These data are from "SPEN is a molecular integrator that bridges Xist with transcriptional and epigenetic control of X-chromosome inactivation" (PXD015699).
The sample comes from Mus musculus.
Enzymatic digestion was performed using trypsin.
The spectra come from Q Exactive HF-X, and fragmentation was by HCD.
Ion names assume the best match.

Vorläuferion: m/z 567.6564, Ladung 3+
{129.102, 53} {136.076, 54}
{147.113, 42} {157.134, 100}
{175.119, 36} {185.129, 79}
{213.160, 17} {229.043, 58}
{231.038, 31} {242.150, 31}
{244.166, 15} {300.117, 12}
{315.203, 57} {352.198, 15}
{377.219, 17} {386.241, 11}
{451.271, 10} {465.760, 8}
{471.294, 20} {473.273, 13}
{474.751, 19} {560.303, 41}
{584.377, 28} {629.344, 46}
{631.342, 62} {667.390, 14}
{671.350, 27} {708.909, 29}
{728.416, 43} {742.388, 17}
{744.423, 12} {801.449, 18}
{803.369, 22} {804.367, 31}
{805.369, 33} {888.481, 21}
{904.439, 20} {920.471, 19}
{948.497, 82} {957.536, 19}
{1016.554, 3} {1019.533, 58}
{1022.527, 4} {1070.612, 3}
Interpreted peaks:
147.113: y1 +K
315.203: y3 +PA
386.241: y4 +A
473.273: y5 +S
560.303: y6 +S
631.342: y7 +A
744.423: y8 +L
801.449: y9 +G
888.481: y10 +S
471.294: b5
584.377: b6 +L
957.536: b10
1070.612: b11 +L
129.102: y1-H2O
242.150: int GLA
Leading candidate: KAASLLTQSGLASSAPAK (confidence 0.99)
Molecular formula: C73H129N21O25; Precursor error: +0.3 ppm; Protein: Ribosomal L1 domain-containing protein 1 (Rsl1d1, Q3TLJ3); Position in protein: 308-325; Protein's organism: Mus musculus